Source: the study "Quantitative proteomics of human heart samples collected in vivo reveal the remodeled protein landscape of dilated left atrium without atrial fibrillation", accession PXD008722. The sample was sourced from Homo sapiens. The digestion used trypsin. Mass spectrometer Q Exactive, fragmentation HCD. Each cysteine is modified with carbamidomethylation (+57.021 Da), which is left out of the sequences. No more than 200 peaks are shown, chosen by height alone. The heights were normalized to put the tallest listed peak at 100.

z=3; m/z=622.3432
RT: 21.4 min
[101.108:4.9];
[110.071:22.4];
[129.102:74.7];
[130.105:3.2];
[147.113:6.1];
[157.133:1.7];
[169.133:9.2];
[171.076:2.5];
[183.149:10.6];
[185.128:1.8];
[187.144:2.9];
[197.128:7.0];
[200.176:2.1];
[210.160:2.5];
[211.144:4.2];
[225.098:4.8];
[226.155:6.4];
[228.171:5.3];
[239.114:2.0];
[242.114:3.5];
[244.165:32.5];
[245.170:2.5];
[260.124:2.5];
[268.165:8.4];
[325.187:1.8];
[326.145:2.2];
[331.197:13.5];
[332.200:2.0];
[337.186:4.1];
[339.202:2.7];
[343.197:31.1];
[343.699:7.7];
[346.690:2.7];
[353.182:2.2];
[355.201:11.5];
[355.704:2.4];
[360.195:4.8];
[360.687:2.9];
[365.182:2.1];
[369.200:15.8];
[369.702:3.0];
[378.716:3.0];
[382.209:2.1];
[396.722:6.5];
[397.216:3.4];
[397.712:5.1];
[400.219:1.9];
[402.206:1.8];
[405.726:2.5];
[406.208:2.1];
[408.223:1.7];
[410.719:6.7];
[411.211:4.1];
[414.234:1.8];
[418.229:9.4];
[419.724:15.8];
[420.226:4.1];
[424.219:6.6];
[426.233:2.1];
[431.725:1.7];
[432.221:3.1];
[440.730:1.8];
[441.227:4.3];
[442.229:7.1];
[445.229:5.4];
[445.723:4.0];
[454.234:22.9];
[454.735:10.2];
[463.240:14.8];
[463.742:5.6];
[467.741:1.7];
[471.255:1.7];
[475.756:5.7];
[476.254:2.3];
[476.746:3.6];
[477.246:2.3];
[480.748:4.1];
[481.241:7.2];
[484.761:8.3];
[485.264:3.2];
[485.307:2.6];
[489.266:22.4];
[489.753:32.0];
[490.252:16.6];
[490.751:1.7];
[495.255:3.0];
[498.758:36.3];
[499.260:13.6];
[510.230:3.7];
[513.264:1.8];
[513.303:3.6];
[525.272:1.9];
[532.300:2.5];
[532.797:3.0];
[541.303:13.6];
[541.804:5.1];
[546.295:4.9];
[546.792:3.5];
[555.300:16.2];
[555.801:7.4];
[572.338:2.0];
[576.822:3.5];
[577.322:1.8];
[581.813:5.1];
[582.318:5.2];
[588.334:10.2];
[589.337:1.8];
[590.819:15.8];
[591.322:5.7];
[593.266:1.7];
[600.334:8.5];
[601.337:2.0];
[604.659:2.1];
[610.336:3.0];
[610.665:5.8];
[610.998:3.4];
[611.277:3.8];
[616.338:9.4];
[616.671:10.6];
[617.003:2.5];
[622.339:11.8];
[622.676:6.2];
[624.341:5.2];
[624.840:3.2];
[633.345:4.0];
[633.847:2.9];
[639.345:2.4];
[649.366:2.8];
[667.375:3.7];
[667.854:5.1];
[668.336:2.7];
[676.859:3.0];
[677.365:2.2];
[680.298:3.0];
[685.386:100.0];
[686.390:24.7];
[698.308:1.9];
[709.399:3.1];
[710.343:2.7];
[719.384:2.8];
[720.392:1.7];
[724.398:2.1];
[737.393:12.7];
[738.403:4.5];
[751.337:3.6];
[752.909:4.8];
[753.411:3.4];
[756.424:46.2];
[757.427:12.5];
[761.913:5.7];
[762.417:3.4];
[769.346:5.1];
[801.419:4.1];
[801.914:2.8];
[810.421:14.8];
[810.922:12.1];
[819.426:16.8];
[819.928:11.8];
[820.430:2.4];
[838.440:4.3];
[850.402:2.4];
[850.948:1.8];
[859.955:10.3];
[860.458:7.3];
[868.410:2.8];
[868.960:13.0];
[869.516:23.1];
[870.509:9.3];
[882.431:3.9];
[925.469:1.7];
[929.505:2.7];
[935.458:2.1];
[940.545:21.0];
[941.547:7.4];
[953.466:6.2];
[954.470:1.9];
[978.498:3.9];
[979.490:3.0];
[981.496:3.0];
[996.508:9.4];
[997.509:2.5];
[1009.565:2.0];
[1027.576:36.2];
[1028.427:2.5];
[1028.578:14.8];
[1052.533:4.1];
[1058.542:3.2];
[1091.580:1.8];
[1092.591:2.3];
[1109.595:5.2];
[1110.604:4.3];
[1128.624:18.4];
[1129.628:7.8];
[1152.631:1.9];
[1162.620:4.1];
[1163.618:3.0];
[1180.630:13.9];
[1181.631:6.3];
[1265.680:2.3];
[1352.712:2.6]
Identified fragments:
147.113: y(1)
244.165: y(2)
331.197: y(3)
418.229: y(4)
489.266: y(5)
588.334: y(6)
685.386: y(7)
756.424: y(8)
378.716: y(8)^2
869.516: y(9)
940.545: y(10)
1027.576: y(11)
1128.624: y(12)
1265.680: y(13)
633.345: y(13)^2
1352.712: y(14)
676.859: y(14)^2
761.913: y(16)^2
819.426: y(17)^2
868.960: y(18)^2
228.171: b(2)
343.197: b(3)
400.219: b(4)
513.303: b(5)
600.334: b(6)
737.393: b(7)
369.200: b(7)^2
838.440: b(8)
419.724: b(8)^2
925.469: b(9)
463.240: b(9)^2
996.508: b(10)
498.758: b(10)^2
1109.595: b(11)
555.300: b(11)^2
1180.630: b(12)
590.819: b(12)^2
639.345: b(13)^2
724.398: b(15)^2
859.955: b(18)^2
129.102: y(1)-18
226.155: y(2)-18
471.255: y(5)-18
667.375: y(7)-18
1009.565: y(11)-18
624.341: y(13)-18^2
667.854: y(14)-18^2
752.909: y(16)-18^2
810.421: y(17)-18^2
210.160: b(2)-18
211.144: b(2)-17
325.187: b(3)-18
382.209: b(4)-18
582.318: b(6)-18
719.384: b(7)-18
360.195: b(7)-18^2
360.687: b(7)-17^2
410.719: b(8)-18^2
411.211: b(8)-17^2
454.234: b(9)-18^2
978.498: b(10)-18
489.753: b(10)-18^2
1091.580: b(11)-18
546.295: b(11)-18^2
1162.620: b(12)-18
581.813: b(12)-18^2
850.948: b(18)-18^2
101.108: a(1)
200.176: a(2)
485.307: a(5)
572.338: a(6)
709.399: a(7)
1152.631: a(12)
616.338: precursor-18^3
622.339: precursor^3
157.133: int(AL-28)
169.133: int(PV-28)
185.128: int(AL)
197.128: int(PV)
225.098: int(SH)
239.114: int(HT)
242.114: int(TSA-18)
260.124: int(TSA)
268.165: int(APV)
326.145: int(SHT)
339.202: int(APVA)
442.229: int(PVASS)
110.071: immonium H
130.105: y(1)-18 isotope
245.170: y(2) isotope
332.200: y(3) isotope
369.702: b(7)^2 isotope
420.226: b(8)^2 isotope
454.735: b(9)-18^2 isotope
463.742: b(9)^2 isotope
490.252: b(10)-18^2 isotope
490.751: b(10)-18^2 2nd isotope
499.260: b(10)^2 isotope
546.792: b(11)-18^2 isotope
555.801: b(11)^2 isotope
589.337: y(6) isotope
591.322: b(12)^2 isotope
601.337: b(6) isotope
616.671: precursor-18^3 isotope
617.003: precursor-18^3 2nd isotope
622.676: precursor^3 isotope
624.840: y(13)-18^2 isotope
633.847: y(13)^2 isotope
677.365: y(14)^2 isotope
686.390: y(7) isotope
720.392: b(7)-18 isotope
738.403: b(7) isotope
753.411: y(16)-18^2 isotope
757.427: y(8) isotope
762.417: y(16)^2 isotope
810.922: y(17)-18^2 isotope
819.928: y(17)^2 isotope
820.430: y(17)^2 2nd isotope
860.458: b(18)^2 isotope
941.547: y(10) isotope
997.509: b(10) isotope
1028.578: y(11) isotope
1092.591: b(11)-18 isotope
1110.604: b(11) isotope
1129.628: y(12) isotope
1163.618: b(12)-18 isotope
1181.631: b(12) isotope
Putative peptide: KVDGISHTSALAPVASSPK
Conf.: very high
Molecular formula: C81H137N23O27
Intensity explained: 81%
Bond coverage: 18 of 18
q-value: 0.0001
Source protein: Nascent polypeptide-associated complex subunit alpha, muscle-specific form (NACA, E9PAV3)
Position in protein: 750-768
Residues the ladder does not order: none